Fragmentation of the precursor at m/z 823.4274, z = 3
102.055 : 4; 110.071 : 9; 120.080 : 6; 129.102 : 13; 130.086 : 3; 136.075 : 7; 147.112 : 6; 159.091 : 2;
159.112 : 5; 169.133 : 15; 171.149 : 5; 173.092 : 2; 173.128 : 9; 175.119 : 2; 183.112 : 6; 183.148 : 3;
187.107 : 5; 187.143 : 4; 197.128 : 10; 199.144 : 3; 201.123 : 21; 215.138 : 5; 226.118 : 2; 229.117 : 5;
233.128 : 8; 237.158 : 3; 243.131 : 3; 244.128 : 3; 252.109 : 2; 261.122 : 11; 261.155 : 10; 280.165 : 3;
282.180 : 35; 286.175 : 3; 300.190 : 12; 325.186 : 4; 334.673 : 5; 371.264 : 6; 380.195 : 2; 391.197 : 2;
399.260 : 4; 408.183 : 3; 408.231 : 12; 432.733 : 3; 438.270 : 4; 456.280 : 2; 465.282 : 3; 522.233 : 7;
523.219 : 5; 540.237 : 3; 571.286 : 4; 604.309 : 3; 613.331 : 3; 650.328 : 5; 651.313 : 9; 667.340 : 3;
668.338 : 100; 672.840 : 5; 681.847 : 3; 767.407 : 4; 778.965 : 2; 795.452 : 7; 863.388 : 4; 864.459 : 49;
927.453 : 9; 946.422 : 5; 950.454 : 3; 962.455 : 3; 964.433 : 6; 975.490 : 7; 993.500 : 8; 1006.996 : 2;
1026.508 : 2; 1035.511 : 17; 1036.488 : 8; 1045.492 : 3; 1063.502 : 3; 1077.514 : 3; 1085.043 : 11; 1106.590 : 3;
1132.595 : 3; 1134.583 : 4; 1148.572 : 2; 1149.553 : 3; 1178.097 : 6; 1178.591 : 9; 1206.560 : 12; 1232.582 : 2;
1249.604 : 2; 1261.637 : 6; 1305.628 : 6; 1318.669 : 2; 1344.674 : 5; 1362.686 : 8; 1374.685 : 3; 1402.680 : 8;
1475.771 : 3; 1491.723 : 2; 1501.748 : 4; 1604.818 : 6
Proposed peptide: ISVVGIYRDEETLEPVPYFNK
Conf.: 0.99
PTMs: none
Elemental formula: C114H174N26O35
Calculated mass: 2467.2635 Da
Mass error: -1.3 ppm
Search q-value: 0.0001
Protein: Uracil phosphoribosyltransferase (upp, Q9KPY7)
Organism: Vibrio cholerae
Neutral mass: 2467.260 Da
Order taken from the database: Y7-E10, Y18-F19
Fragment matches:
- 147.112: y1
- 261.155: y2
- 571.286: y4
- 668.338: y5
- 334.673: y5^2+
- 767.407: y6
- 864.459: y7
- 432.733: y7^2+
- 993.500: y8
- 1106.590: y9
- 950.454: y15^2+
- 1006.996: y16^2+
- 1035.511: y17^2+
- 1085.043: y18^2+
- 1134.583: y19^2+
- 1178.097: y20^2+
- 201.123: b2
- 300.190: b3
- 399.260: b4
- 456.280: b5
- 1132.595: b10
- 1261.637: b11
- 1362.686: b12
- 681.847: b12^2+
- 1475.771: b13
- 1604.818: b14
- 129.102: y1-18
- 130.086: y1-17
- 244.128: y2-17
- 391.197: y3-17
- 651.313: y5-17
- 975.490: y8-18
- 1318.669: y11-18
- 1026.508: y17-18^2+
- 183.112: b2-18
- 282.180: b3-18
- 438.270: b5-18
- 1344.674: b12-18
- 672.840: b12-18^2+
- 173.128: a2
- 371.264: a4
- 159.112: internal SV-28
- 169.133: internal PV-28
- 171.149: internal VV-28
- 187.107: internal SV
- 187.143: internal TL-28
- 197.128: internal PV
- 199.144: internal VV
- 215.138: internal TL
- 233.128: internal PY-28
- 243.131: internal LE
- 261.122: internal PY
- 286.175: internal SVV
- 522.233: internal PYFN
- 604.309: internal PVPYF
- 102.055: E immonium
- 120.080: F immonium
- 136.075: Y immonium
- 1178.591: y20^2+ isotope

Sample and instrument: organism=Vibrio cholerae O1 biovar El Tor str. N16961. Anti-FLAG co-immunoprecipitation from mid-log LB cultures; SP3 cleanup, reduction, alkylation, trypsin digestion; nanoLC on Acclaim PepMap C18 (50 cm) coupled to Q Exactive Plus; Proteome Discoverer SequestHT search. Experimental condition: material: cell lysate immunoprecipitate; genotype: wild type with SPA-tagged vcdP over-expression plasmid; treatment: anti-FLAG pull-down; medium: LB; time: mid-log phase. Digest: trypsin. Instrument: Q Exactive Plus, HCD.